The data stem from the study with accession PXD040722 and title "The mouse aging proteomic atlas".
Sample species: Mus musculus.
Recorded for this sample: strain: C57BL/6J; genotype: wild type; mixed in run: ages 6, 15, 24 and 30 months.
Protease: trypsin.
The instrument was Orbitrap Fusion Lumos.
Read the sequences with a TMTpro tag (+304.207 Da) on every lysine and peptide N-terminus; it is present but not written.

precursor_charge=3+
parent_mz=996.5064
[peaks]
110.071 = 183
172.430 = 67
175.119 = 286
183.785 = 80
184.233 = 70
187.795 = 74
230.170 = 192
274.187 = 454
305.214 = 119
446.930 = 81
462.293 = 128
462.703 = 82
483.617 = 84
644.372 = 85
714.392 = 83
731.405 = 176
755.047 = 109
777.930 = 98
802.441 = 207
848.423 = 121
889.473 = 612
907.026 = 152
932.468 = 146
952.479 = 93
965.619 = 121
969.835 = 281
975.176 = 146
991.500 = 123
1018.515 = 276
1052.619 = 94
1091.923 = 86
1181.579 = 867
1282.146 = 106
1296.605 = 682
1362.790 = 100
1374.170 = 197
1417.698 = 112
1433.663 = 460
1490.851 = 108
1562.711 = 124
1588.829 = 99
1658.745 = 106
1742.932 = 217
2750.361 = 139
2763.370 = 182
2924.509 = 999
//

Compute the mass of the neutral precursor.
Mass (neutral) 2986.497 Da, computed as (m/z − 1.00728) × 3.

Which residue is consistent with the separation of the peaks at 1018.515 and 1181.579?
gap=163.064; residue=tyrosine (Y); residue mass=163.063

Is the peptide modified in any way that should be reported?
Yes, the following: oxidation on M5.

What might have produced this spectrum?
GKEEM[Oxidation]LNQHDYESASLQEVR
Chance of being right: 99%
Other contenders: none found

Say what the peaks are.
* 110.07 = imm H
* 175.12 = y1
* 274.19 = y2
* 305.21 = whole tag
* 462.29 = b3^2
* 644.37 = y5
* 731.41 = y6
* 777.93 = b8^2
* 802.44 = y7
* 889.47 = y8
* 975.18 = precursor-CH4SO^3
* 1018.52 = y9
* 1052.62 = b4
* 1181.58 = y10
* 1296.61 = y11
* 1362.79 = b7-CH4SO
* 1433.66 = y12
* 1490.85 = b8-CH4SO
* 1658.75 = y14-NH3
* 1742.93 = b10-CH4SO

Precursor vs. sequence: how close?
m/z (calc) = 996.5057; error = +0.7 ppm.